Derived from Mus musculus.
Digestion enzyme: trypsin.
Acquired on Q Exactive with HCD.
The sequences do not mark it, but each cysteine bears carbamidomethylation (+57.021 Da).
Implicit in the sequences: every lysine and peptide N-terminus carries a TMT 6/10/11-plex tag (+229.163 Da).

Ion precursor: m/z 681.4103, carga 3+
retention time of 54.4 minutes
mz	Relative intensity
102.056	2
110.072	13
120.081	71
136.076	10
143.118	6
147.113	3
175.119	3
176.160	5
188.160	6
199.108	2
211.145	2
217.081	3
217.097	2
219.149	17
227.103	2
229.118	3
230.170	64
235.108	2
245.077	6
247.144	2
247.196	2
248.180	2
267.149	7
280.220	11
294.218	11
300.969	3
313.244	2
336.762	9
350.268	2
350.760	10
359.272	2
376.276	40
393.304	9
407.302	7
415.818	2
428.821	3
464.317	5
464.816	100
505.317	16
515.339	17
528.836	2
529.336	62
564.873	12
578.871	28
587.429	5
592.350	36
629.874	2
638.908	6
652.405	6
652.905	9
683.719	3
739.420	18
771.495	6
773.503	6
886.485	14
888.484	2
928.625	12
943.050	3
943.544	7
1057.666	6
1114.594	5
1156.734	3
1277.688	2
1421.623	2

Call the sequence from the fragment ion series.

The precursor ion (m/z 681.4103, charge 3+) has a neutral mass of 2041.209 Da.

y ions: C-terminus first, starting mass water plus a proton (19.018):
y1 376.276: +357.258 = K(+229.16)
y2 505.317: +129.041 = E
y3 592.350: +87.033 = S
y4 739.420: +147.070 = F
y5 886.485: +147.065 = F
y7 1114.594: +228.109 = maybe D + L/I, or E + V, or M + P; order not shown
Beyond the last y ion, up to the whole peptide (MH+): 927.62 = an open gap

b ladder, starting at 1.007 for a proton, read from the N-terminus:
b1 587.429: +586.422 = K(+229.16) with the terminal +229.16
b(n) 928.625: +341.196 = an open gap
b(n) 1057.666: +129.041 = E
b(n) 1156.734: +99.068 = V

From these steps alone: K[341.196]EVFFSEK.

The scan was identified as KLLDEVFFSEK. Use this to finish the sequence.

The gap of 341.196 is LLD, calculated 341.195.
Whole peptide: calculated 2041.207 Da, measured 2041.209.

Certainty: almost certain
Peak labels:
- y(1), 376.276
- y(2), 505.317
- y(3), 592.350
- y(4), 739.420
- y(5), 886.485
- y(7), 1114.594
- b(1), 587.429
- b(1)++, 294.218
- b(2)++, 350.760
- b(3)++, 407.302
- b(4), 928.625
- b(4)++, 464.816
- b(5), 1057.666
- b(5)++, 529.336
- b(6), 1156.734
- b(6)++, 578.871
- b(7)++, 652.405
- int SE, 217.081
- int FS-H2O, 217.097
- int VF-CO, 219.149
- int LD, 229.118
- int FS, 235.108
- int DE, 245.077
- int VF, 247.144
- immonium E, 102.056
- immonium F, 120.081
- cleaved tag, 230.170
- b(7)++ isotope, 652.905